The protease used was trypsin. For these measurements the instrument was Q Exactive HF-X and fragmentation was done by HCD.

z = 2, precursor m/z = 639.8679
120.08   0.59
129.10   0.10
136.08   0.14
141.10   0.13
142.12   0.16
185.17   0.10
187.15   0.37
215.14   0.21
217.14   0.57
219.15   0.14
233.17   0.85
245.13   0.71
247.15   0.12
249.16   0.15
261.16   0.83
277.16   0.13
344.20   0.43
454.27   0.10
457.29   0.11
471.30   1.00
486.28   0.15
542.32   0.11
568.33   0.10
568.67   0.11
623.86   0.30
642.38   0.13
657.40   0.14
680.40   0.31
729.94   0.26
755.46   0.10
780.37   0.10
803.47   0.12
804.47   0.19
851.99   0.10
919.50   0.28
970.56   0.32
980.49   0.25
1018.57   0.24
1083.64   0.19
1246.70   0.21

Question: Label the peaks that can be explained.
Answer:
471.30,y4
657.40,y6 +SV
804.47,y7 +F
919.50,y8 +D
261.16,b2 +LF
1018.57,b9
129.10,y1-H2O
454.27,y4-NH3
233.17,a2
120.08,imm F

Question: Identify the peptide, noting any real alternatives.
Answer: LFVDFSVPLNK (99%)

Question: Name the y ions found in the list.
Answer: y4, y6, y7 and y8.

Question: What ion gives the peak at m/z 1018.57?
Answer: The peak at m/z 1018.57 comes from b9, that is, the first 9 residues (LFVDFSVPL), charge 1+.

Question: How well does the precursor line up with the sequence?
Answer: Taking 639.8583 as the calculated m/z, the error equals +15.1 ppm.

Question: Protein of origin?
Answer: M3 family oligoendopeptidase (C122C_0858, A0A9Q3SW36, Leuconostoc gasicomitatum), residues 94 to 104.